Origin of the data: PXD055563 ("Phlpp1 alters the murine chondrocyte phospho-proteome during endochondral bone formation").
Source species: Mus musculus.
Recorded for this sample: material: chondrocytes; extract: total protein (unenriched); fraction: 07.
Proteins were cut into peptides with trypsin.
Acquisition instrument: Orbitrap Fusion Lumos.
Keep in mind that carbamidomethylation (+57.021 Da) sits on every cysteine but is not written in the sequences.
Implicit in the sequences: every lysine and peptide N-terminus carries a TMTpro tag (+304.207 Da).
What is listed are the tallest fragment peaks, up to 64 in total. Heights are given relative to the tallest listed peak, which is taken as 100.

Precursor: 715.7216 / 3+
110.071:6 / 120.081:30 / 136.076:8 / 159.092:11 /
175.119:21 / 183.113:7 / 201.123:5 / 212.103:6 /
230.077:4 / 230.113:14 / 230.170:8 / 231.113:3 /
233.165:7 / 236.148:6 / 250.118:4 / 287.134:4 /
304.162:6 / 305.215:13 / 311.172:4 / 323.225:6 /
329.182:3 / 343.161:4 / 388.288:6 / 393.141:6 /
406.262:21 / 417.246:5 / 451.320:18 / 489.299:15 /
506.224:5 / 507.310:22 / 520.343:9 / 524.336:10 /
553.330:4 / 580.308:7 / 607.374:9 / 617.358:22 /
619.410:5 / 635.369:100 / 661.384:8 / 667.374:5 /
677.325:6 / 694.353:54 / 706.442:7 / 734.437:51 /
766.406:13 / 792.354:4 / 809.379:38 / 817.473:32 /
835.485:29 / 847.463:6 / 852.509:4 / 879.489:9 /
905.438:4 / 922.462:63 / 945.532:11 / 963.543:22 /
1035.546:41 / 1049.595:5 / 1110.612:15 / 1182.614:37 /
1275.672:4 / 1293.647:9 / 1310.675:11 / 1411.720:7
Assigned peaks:
  175.12 y(1)
  304.16 y(2)
  417.25 y(3)
  580.31 y(4)
  694.35 y(5)
  809.38 y(6)
  922.46 y(7)
  1035.55 y(8)
  1182.61 y(9)
  1310.68 y(10)
  1411.72 y(11)
  406.26 b(1)
  507.31 b(2)
  635.37 b(3)
  734.44 b(4)
  835.49 b(5)
  963.54 b(6)
  1110.61 b(7)
  287.13 y(2)-NH3
  677.33 y(5)-NH3
  792.35 y(6)-NH3
  905.44 y(7)-NH3
  1293.65 y(10)-NH3
  489.30 b(2)-H2O
  617.36 b(3)-H2O
  817.47 b(5)-H2O
  945.53 b(6)-H2O
  607.37 a(3)
  706.44 a(4)
  183.11 int(VT-H2O)
  201.12 int(VT)
  212.10 int(TQ-H2O)
  230.08 int(DN)
  230.11 int(TQ)
  311.17 int(TQV-H2O)
  329.18 int(TQV)
  343.16 int(LDN)
  393.14 int(DNY)
  506.22 int(LDNY)
  120.08 immonium F
  136.08 immonium Y
  305.22 whole tag
Rank 1: TTQVTQFILDNYIER
Probability: 99%
Modified residues: only the fixed ones
Chemical formula: C90[13C]7H154N22[15N]2O30
Monoisotopic mass: 2144.1438 Da
Precursor error: -0.4 ppm
Intensity explained: 83%
Backbone bonds with an ion: 14 of 14
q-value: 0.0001
From protein: ATP-dependent DNA/RNA helicase DHX36 (Dhx36, Q8VHK9)
Protein positions: 230-244
Species: Mus musculus
Neutral mass: 2144.143 Da
Order taken from the database: none